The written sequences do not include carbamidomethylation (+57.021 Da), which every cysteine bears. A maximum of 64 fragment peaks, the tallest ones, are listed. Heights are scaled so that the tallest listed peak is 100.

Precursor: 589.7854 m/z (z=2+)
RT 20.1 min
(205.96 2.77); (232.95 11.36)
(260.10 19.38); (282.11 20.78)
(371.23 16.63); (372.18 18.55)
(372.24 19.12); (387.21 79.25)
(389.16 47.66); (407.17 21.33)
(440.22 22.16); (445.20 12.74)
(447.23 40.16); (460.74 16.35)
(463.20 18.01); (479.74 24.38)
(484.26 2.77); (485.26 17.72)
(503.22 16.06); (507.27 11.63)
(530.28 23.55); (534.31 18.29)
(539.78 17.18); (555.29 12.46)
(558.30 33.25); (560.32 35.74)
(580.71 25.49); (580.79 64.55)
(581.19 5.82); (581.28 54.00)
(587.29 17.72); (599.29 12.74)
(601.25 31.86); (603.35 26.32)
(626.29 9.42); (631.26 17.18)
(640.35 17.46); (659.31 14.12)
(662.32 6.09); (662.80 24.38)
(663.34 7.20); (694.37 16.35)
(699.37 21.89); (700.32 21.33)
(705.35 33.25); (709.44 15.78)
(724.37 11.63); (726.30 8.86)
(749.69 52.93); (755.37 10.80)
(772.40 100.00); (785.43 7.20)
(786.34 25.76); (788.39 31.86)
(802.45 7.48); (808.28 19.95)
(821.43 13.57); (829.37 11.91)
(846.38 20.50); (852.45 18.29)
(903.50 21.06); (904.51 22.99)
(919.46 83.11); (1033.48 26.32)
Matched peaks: 260.10 b2, 389.16 b3-H2O, 407.17 b3, 440.22 int(PDIN), 447.23 y3, 560.32 y4, 580.79 prec-H2O^2, 626.29 int(PDINW), 755.37 y6-NH3, 772.40 y6, 846.38 b7, 919.46 y7, 1033.48 y8-NH3
Best candidate: QMFPDINWK 0.99
Calculated mass: 1177.5590 Da | Explained intensity: 33% | From protein: Transcription factor tau 131 kDa subunit (TFC4, P33339) | Protein positions: 336-344 | Species: Saccharomyces cerevisiae | Observed mass: 1177.556 Da | Order not fixed by the main ion series: Q1-M2, P4-D5, W8-K9

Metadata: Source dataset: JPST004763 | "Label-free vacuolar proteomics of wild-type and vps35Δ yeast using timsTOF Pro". Material from Saccharomyces cerevisiae was analysed. Sample conditions: strain: BY4741; material: isolated vacuoles; genotype: vps35 deletion; time: stationary phase. The proteins underwent trypsin digestion. Recorded on timsTOF Pro.